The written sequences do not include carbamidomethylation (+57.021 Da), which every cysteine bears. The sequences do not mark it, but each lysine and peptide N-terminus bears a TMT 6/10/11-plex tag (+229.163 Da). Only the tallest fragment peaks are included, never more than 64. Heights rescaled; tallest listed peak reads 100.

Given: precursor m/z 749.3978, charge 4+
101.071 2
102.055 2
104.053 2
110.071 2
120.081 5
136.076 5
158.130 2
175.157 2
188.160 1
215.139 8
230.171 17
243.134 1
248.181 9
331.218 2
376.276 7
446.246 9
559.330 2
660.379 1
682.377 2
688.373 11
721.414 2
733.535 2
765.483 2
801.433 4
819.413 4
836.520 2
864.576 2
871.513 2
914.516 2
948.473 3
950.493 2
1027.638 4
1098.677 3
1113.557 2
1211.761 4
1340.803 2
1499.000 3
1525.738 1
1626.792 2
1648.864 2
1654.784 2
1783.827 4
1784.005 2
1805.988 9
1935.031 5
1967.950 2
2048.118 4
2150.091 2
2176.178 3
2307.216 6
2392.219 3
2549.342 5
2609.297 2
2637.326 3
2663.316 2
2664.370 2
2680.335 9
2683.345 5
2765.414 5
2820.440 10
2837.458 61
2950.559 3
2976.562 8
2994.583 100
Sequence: TDLEMQIESLNEELAYMKK, carrying a sodium ion in place of a proton (+21.982 Da) at an undetermined site
ID confidence: fairly high, 90%
Ion assignments: immonium Q = 101.071, immonium E = 102.055, immonium M = 104.053, immonium Y = 136.076, intact tag = 230.171, b1 = 331.218, y1 = 376.276, b2 = 446.246, b3 = 559.330, a4 = 660.379, b4 = 688.373, y2 = 733.535, b5 = 819.413, y3 = 864.576, y4 = 1027.638, y5 = 1098.677, y6 = 1211.761, y7 = 1340.803, b11 = 1525.738, a12 = 1626.792, b12 = 1654.784, b13 = 1783.827, y11 = 1784.005, y12 = 1935.031, b15 = 1967.950, y13 = 2048.118, y14 = 2176.178, y15 = 2307.216, y17 = 2549.342, y18 = 2664.370, precursor = 2994.583

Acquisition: Sample source (organism): Homo sapiens. Proteolysis: trypsin. MS instrument: Q Exactive HF-X. Charge deconvolution was applied to those fragments whose charge was readable.